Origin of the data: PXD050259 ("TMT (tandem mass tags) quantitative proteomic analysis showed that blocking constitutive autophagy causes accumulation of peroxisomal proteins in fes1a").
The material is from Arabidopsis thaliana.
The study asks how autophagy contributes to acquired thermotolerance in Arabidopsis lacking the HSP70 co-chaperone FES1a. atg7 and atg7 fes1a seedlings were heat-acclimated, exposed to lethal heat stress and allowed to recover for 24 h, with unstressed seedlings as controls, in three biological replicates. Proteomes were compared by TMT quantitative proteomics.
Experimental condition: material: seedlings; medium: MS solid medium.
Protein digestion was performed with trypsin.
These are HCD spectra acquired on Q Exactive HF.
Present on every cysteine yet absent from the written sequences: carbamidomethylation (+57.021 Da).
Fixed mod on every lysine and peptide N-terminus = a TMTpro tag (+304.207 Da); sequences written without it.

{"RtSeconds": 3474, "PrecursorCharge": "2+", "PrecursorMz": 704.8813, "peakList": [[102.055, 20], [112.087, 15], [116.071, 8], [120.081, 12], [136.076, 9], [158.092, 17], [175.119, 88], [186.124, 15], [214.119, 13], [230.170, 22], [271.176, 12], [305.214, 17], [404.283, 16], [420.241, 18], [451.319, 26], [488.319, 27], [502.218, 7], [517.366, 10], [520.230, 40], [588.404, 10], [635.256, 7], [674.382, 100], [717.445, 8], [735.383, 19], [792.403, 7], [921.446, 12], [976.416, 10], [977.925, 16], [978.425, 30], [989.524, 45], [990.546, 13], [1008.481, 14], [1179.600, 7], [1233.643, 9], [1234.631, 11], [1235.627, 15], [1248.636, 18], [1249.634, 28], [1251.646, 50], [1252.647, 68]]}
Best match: DLSDGESILR
Certainty: secure, 99%
Modifications: only the fixed ones
Chemical formula: C53[13C]7H102N14[15N]2O22
Theoretical neutral mass: 1407.7530 Da
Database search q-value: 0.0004
Observed mass: 1407.748 Da
Fragment matches: y(1) at 175.119, y(4) at 488.319, y(6) at 674.382, y(9) at 989.524, b(1) at 420.241, b(4) at 735.383, b(5) at 792.403, b(6) at 921.446, b(7) at 1008.481, y(1)-NH3 at 158.092, y(2)-NH3 at 271.176, E immonium at 102.055, R-NH3 immonium at 112.087, whole tag at 305.214